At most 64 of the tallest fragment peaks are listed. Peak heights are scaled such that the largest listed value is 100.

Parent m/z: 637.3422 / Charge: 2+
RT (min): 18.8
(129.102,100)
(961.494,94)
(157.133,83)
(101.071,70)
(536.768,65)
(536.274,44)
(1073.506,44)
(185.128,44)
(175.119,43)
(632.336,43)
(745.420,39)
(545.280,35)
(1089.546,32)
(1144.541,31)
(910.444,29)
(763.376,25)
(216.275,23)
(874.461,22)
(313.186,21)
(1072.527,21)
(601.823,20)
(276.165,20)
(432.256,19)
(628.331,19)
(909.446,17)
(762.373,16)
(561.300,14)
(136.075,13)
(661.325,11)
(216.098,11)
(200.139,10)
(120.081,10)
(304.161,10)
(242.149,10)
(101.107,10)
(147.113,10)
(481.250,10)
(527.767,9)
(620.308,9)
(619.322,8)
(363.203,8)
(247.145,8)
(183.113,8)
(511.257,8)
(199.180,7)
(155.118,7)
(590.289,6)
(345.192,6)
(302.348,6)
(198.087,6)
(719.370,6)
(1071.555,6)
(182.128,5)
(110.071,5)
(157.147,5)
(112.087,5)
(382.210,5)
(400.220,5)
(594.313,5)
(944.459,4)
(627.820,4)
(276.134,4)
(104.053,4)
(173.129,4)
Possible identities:
* ALQSELAEKER - 0.99
Molecular formula: C53H92N16O20; Calculated mass: 1272.6674 Da; Error: +1.9 ppm; Intensity explained: 62%; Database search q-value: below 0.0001; Neutral mass: 1272.670 Da
Peak labels: 101.07 [Imm-Q]; 101.11 [Imm-K]; 112.09 [Imm-R-NH3]; 157.13 [a2+]; 175.12 [y1+]; 185.13 [b2+]; 198.09 [int. QS-H2O]; 216.10 [int. QS]; 242.15 [int. LQ]; 304.16 [y2+]; 313.19 [b3+]; 382.21 [b4-H2O+]; 400.22 [b4+]; 432.26 [y3+]; 481.25 [y8++]; 536.27 [y9-H2O++]; 536.77 [y9-NH3++]; 545.28 [y9++]; 561.30 [y4+]; 601.82 [y10++]; 628.33 [prec-H2O++]; 632.34 [y5+]; 745.42 [y6+]; 874.46 [y7+]; 944.46 [y8-NH3+]; 961.49 [y8+]; 1072.53 [y9-NH3+]; 1089.55 [y9+]
Likely interfering peptide: KAYFTANAETR (2+), giving 200.14 [b2+]; 276.17 [y2+]; 363.20 [b3+]; 590.29 [y5+]; 661.33 [y6+]; 762.37 [y7+]; 909.45 [y8+]

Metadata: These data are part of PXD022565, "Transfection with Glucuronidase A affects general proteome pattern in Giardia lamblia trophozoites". organism=Giardia duodenalis assemblage B. Recorded for this sample: strain: WBC6; material: trophozoites; genotype: wild type (untransfected); medium: modified TYI-S-33. Protease used: trypsin. The measurements used Q Exactive HF as the mass spectrometer and HCD for fragmentation.